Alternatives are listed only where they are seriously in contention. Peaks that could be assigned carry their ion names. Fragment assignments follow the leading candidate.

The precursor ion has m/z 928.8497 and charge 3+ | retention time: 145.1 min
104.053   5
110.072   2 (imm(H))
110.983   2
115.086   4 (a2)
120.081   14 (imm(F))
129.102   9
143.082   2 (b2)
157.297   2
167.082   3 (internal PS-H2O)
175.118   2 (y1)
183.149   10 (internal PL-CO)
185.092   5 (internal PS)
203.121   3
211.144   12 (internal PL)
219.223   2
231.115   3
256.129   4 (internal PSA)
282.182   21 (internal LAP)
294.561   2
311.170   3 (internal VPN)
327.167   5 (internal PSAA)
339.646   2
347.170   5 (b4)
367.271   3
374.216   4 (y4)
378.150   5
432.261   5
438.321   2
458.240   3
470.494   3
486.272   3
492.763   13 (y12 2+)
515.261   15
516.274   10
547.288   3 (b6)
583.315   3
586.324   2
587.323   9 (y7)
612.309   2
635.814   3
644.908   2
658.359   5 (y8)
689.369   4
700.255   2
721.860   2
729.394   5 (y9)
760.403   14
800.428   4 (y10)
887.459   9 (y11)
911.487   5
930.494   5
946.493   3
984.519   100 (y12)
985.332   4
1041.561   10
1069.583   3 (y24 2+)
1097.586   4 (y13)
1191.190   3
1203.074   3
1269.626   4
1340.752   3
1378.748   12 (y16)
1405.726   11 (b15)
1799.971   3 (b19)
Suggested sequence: AAFGLSVPNVHGALAPLAIPSAAAAAAAAGR via the M+1 peak, fairly high
Mods: none
Intensity explained: 64%
Residues whose order the peaks leave open: F3-G4, L5-S6, P8-A15, P16-A18, A28-G30

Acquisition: Organism(s): Homo sapiens. MS/MS fragmentation: HCD.